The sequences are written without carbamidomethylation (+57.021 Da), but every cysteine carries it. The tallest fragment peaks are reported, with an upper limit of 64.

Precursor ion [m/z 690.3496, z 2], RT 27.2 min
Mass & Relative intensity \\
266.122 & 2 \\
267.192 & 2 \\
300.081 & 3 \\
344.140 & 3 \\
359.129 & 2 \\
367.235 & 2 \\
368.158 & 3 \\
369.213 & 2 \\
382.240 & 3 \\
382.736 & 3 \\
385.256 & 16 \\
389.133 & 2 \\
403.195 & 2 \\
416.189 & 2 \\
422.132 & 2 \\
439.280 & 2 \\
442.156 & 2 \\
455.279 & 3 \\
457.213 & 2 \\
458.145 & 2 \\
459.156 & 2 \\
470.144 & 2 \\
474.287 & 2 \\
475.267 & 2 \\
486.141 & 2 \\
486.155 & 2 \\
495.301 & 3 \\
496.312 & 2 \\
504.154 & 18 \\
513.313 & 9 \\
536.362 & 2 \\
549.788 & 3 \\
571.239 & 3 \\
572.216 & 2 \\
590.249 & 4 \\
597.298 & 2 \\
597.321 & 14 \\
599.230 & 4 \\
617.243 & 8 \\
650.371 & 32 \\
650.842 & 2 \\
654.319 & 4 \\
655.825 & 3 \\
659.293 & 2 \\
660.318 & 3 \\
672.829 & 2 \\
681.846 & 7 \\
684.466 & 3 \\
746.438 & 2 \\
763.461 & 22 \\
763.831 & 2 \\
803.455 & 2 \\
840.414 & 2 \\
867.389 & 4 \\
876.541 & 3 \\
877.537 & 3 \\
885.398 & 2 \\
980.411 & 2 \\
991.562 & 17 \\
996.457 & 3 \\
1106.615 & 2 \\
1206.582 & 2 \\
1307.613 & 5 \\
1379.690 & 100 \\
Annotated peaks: y3 +PLR at 385.256 | y4 +Q at 513.313 | y5 +H at 650.371 | y6 +I at 763.461 | y7 +I at 876.541 | y8 +D at 991.562 | y9 +D at 1106.615 | y10^2 +S at 597.321 | b4 at 389.133 | b5 +D at 504.154 | b6 +I at 617.243 | b8 +IH at 867.389 | y4-H2O at 495.301 | y6-NH3 at 746.438 | b5-H2O at 486.141 | b6-H2O at 599.230 | precursor-NH3^2 at 681.846 | precursor at 1379.690
Rank 1: ADSDDIIHQPLR
Conf.: near certain
Elemental formula: C58H94N18O21
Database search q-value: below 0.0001
From protein: MarR/EmrR-family transcriptional regulator (CCNA_00114, A0A0H3C604)
Measured neutral mass: 1378.685 Da
Residues whose order the peaks leave open: A1-D2, P10-R12

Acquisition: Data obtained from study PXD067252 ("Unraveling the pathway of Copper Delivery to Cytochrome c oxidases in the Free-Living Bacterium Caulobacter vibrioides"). Taxonomy: Caulobacter vibrioides NA1000. The protein sample was treated with trypsin for digestion. The instrument was timsTOF Pro.